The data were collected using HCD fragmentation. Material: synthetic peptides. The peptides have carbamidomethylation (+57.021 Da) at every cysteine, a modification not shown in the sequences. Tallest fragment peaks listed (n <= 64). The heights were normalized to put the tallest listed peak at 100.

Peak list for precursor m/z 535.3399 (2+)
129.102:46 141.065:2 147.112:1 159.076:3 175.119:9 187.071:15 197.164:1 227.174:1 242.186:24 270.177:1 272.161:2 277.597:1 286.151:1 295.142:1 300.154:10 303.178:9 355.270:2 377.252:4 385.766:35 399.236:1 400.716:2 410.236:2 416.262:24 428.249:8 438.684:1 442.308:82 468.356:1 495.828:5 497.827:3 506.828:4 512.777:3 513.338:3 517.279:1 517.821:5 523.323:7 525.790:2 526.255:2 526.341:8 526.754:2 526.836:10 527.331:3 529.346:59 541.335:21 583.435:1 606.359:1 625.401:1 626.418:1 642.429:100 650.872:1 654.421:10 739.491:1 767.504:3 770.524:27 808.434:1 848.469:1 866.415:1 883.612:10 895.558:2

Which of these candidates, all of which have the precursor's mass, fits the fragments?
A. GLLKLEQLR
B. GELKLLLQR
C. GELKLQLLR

The answer is B, GELKLLLQR. The b and y ions that match come to 5 for A, 17 for B and 13 for C.

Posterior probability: 0.99
Assignments: 175.119 = y1+, 303.178 = y2+, 416.262 = y3+, 529.346 = y4+, 642.429 = y5+, 770.524 = y6+, 385.766 = y6++, 883.612 = y7+, 442.308 = y7++, 506.828 = y8++, 187.071 = b2+, 300.154 = b3+, 428.249 = b4+, 541.335 = b5+, 654.421 = b6+, 767.504 = b7+, 895.558 = b8+, 286.151 = y2-NH3+, 399.236 = y3-NH3+, 625.401 = y5-NH3+, 377.252 = y6-NH3++, 497.827 = y8-H2O++, 410.236 = b4-H2O+, 523.323 = b5-H2O+, 159.076 = a2+, 272.161 = a3+, 513.338 = a5+, 227.174 = LL internal, 242.186 = LK internal, 355.270 = LKL internal, 468.356 = LKLL internal